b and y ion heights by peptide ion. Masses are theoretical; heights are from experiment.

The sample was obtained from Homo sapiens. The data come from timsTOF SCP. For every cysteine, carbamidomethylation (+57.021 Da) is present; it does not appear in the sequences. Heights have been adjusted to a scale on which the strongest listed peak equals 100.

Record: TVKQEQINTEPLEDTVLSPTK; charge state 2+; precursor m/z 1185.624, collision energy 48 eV
-----
345.213 (79) = y3
432.245 (100) = y4
644.398 (39) = y6
714.378 (81) = b6
827.462 (39) = b7
1171.595 (39) = b10
-----

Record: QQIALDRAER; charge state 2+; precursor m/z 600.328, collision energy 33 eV
-----
257.124 (72) = b2
304.162 (100) = y2
370.208 (75) = b3
375.199 (68) = y3
531.300 (68) = y4
759.411 (54) = y6
830.448 (48) = y7
1025.537 (50) = b9
-----

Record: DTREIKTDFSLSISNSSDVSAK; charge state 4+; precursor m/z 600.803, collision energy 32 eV
-----
404.250 (74) = y4
519.277 (69) = y5
553.777 (81) = b9^2
597.293 (80) = b10^2
606.309 (90) = y6
615.310 (46) = b5
653.836 (60) = b11^2
693.341 (62) = y7
697.352 (100) = b12^2
743.405 (69) = b6
807.384 (89) = y8
844.452 (28) = b7
894.416 (58) = y9
959.479 (51) = b8
-----

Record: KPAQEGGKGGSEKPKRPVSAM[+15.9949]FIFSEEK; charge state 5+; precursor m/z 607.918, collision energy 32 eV
-----
405.198 (88) = y3
492.230 (43) = y4
499.257 (76) = b11^2
523.747 (92) = y8^2
554.293 (71) = b5
611.315 (68) = b6
639.298 (100) = y5
668.336 (64) = b7
752.383 (88) = y6
853.453 (8) = b9
899.451 (59) = y7
1126.549 (31) = b12
-----

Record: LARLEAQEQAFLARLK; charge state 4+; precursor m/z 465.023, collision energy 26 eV
-----
292.182 (65) = b5^2
341.230 (62) = b3
374.247 (90) = y6^2
391.730 (62) = b7^2
409.766 (28) = y7^2
416.298 (69) = y3
454.314 (48) = b4
473.795 (62) = y8^2
487.335 (45) = y4
538.317 (51) = y9^2
555.799 (100) = b10^2
583.356 (48) = b5
600.419 (100) = y5
654.393 (47) = b6
747.488 (73) = y6
782.452 (46) = b7
818.525 (51) = y7
911.495 (15) = b8
946.583 (54) = y8
1075.626 (73) = y9
-----

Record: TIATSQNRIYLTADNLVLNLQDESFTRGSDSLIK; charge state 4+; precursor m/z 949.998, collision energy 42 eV
-----
436.733 (74) = b8^2
460.313 (71) = y4
493.275 (76) = b9^2
574.807 (79) = b10^2
631.349 (74) = b11^2
662.372 (59) = y6
670.346 (60) = y12^2
717.391 (14) = b13^2
727.860 (74) = y13^2
774.904 (78) = b14^2
791.889 (100) = y14^2
848.431 (89) = y15^2
888.468 (75) = b16^2
905.453 (76) = y16^2
938.002 (57) = b17^2
961.995 (84) = y17^2
985.543 (45) = b9
1011.529 (36) = y18^2
1125.092 (54) = y20^2
1218.124 (76) = y22^2
1582.771 (52) = y14
-----

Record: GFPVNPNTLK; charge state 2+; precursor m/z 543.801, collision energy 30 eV
-----
515.261 (29) = b5
572.340 (5) = y5
686.383 (50) = y6
726.357 (22) = b7
785.452 (45) = y7
882.504 (100) = y8
-----

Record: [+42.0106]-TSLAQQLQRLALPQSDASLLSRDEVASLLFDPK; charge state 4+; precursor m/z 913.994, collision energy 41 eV
-----
244.166 (23) = y2
344.182 (38) = b3
415.219 (31) = b4
506.261 (39) = y4
534.793 (72) = b9^2
591.336 (51) = b10^2
619.345 (14) = y5
626.854 (100) = b11^2
671.336 (37) = b6
683.396 (32) = b12^2
738.888 (15) = y13^2
784.420 (26) = b7
912.479 (20) = b8
932.500 (12) = b17^2
988.520 (18) = y18^2
989.567 (26) = y9
1032.558 (19) = b19^2
1068.580 (25) = b9
1096.066 (37) = y20^2
1144.592 (23) = y21^2
1210.666 (3) = b22^2
1252.701 (18) = b11
-----

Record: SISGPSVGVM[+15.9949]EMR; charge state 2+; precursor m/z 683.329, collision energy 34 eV
-----
345.177 (93) = b4
582.237 (100) = y4
628.330 (62) = b7
681.306 (98) = y5
738.327 (80) = y6
924.428 (79) = y8
1021.481 (54) = y9
1078.502 (70) = y10
1165.534 (37) = y11
-----

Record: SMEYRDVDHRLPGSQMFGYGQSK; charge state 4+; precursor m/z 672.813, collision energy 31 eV
-----
320.158 (92) = y6^2
362.203 (38) = y3
393.693 (72) = y7^2
419.225 (10) = y4
459.213 (43) = y8^2
567.238 (5) = b9^2
582.288 (59) = y5
639.310 (100) = y6
782.314 (45) = b6
786.378 (55) = y7
822.383 (35) = b14^2
886.413 (40) = b15^2
917.419 (40) = y8
951.933 (38) = b16^2
996.409 (60) = b8
-----

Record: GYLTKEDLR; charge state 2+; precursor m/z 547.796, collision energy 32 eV
-----
221.092 (62) = b2
288.203 (45) = y2
334.176 (49) = b3
403.230 (33) = y3
435.224 (73) = b4
532.273 (100) = y4
563.319 (45) = b5
660.367 (48) = y5
692.361 (60) = b6
761.415 (26) = y6
807.388 (44) = b7
874.499 (19) = y7
-----

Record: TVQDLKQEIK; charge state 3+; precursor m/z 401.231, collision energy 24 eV
-----
260.197 (44) = y2
379.742 (74) = y6^2
389.239 (39) = y3
437.256 (100) = y7^2
501.285 (94) = y8^2
517.298 (69) = y4
550.819 (67) = y9^2
645.393 (44) = y5
685.388 (19) = b6
758.477 (59) = y6
813.446 (48) = b7
873.504 (51) = y7
1001.563 (25) = y8
-----

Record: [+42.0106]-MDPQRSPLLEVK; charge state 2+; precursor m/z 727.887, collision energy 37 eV
-----
246.181 (58) = y2
375.224 (35) = y3
488.308 (34) = y4
670.298 (57) = b5
757.330 (55) = b6
854.383 (100) = b7
967.467 (36) = b8
1080.551 (5) = b9
1209.593 (31) = b10
-----

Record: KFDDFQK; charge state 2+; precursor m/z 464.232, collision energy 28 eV
-----
391.198 (49) = b3
422.240 (98) = y3
506.225 (76) = b4
537.267 (45) = y4
652.294 (100) = y5
653.293 (60) = b5
781.352 (34) = b6
799.362 (49) = y6
-----